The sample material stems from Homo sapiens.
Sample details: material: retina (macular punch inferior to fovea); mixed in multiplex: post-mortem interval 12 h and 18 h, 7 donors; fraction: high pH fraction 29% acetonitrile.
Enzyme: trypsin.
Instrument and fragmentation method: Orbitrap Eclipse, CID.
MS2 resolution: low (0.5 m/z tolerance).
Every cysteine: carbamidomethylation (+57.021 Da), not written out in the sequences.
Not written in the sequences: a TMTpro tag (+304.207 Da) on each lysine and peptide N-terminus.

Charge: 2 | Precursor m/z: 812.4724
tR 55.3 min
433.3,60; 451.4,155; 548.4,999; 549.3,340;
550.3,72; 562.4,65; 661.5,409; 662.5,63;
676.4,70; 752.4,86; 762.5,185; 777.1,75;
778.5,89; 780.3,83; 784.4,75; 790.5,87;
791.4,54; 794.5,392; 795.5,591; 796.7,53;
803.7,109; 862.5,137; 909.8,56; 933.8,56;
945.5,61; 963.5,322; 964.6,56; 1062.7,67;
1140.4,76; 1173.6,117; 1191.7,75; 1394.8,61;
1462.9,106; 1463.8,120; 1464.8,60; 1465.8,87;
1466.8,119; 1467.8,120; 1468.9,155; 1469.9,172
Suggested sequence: QENWTPLK
Chance of being right: 99%
Not ruled out: none
Modified residues: only the fixed ones | Chemical formula: C62[13C]14H120N14[15N]4O20 | Calculated mass: 1622.9277 Da | Matched intensity: 32% | Cleavages seen: 6 of 7 | Source protein: Tyrosine-protein phosphatase non-receptor type 13 (PTPN13, Q12923) | Location: 1764-1771 | Taxon: Homo sapiens | Precursor neutral mass: 1622.930 Da | Order taken from the database: P6-L7
Peaks accounted for: b1 433.3; y1 451.4; b2 562.4; y3 661.5; y3 iso1 662.5; b3 676.4; y4 762.5; p-H2O^2 803.7; b4 862.5; b5-H2O 945.5; b5 963.5; b5 iso1 964.6; y6 1062.7; b7 1173.6; y7 1191.7